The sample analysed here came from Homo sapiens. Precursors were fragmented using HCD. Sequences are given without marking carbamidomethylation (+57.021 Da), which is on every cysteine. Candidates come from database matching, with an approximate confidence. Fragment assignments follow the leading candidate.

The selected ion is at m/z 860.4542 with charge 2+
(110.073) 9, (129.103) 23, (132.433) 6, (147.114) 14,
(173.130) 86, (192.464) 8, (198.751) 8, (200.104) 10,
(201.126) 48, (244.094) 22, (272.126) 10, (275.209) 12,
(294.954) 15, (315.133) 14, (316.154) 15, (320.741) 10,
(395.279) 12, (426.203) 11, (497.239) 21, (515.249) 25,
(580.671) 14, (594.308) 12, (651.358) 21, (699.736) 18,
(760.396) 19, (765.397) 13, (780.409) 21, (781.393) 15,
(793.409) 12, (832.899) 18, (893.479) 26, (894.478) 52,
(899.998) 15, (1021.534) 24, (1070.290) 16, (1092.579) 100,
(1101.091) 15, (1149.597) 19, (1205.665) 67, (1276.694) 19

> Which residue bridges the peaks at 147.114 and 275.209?
That is a gap of 128.095, so it matches lysine (K) (residue mass 128.095).

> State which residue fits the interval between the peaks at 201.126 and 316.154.
Peak-to-peak difference 115.028; matches aspartate (D), residue mass 115.027.

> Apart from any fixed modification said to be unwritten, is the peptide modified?
Nope.

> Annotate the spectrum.
ion	m/z
y1	147.114
y2	275.209
y5	651.358
y7	893.479
y8	1021.534
y9	1092.579
y10	1205.665
y11	1276.694
y13++	760.396
b2	201.126
b3	316.154
b5	515.249
y1-H2O	129.103
b4-H2O	426.203
b5-H2O	497.239
a2	173.130
QA internal	200.104
DQ internal	244.094
DQA internal	315.133

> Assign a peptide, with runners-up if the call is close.
SIDQALAQLEFNDKK
Assignment confidence: 99%
Also possible: none found